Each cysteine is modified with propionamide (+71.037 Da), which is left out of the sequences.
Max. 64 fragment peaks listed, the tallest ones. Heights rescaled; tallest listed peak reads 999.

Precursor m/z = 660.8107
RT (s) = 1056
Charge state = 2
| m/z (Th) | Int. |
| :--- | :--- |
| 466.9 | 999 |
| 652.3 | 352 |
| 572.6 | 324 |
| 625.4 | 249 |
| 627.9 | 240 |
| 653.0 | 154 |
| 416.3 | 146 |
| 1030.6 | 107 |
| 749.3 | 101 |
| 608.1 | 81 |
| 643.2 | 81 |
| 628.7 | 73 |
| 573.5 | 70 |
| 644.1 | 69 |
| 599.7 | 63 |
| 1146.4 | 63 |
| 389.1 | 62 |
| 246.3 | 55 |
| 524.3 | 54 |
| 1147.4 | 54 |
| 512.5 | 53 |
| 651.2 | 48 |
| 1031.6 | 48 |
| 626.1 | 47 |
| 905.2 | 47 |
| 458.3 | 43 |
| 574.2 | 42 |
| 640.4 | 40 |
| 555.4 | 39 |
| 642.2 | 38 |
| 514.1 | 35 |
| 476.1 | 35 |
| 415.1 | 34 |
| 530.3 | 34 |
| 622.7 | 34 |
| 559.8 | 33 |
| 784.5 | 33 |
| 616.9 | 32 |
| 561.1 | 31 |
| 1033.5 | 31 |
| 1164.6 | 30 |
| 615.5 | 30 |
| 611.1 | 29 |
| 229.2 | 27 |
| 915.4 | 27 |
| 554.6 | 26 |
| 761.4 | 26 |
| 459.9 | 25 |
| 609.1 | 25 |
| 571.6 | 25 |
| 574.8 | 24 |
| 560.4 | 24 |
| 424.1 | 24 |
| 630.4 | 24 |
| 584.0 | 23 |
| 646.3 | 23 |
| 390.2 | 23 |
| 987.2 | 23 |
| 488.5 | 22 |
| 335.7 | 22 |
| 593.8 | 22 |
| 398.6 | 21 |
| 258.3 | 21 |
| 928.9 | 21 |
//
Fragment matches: [(466.9, "y7²⁺"), (572.6, "y4"), (416.3, "y3"), (1030.6, "y8-NH3"), (749.3, "b6"), (573.5, "y4 13C"), (389.1, "b3"), (1031.6, "y8-NH3 13C"), (905.2, "b7"), (1033.5, "b8"), (915.4, "y7-NH3"), (390.2, "b3 13C")]
Likeliest peptide: CVDMNDRQLR
Match confidence: high
Modified residues: only the fixed ones
Chemical formula: C51H89N19O18S2
Intensity explained: 42%
Cleavages seen: 4 of 9
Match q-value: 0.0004
From protein: Formate--tetrahydrofolate ligase (fhs, A0A4P9C900)
Protein positions: 167-176
Species: Eubacterium maltosivorans

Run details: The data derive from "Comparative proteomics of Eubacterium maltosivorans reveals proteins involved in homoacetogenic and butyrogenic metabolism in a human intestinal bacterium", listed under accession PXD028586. The sample was taken from Eubacterium maltosivorans. Eubacterium maltosivorans, a human intestinal acetogen, was grown on lactate plus acetate, on H2/CO2, or on glucose to find proteins involved in lactate use and in the Wood-Ljungdahl pathway. Cell proteomes from each growth condition (three biological replicates each) were compared. The sample: material: cells; time: late exponential phase. Peptides were produced with trypsin as the protease. Instrument and fragmentation method: LTQ Orbitrap, CID. Fragments were measured at unit resolution, so match them within 0.5 m/z.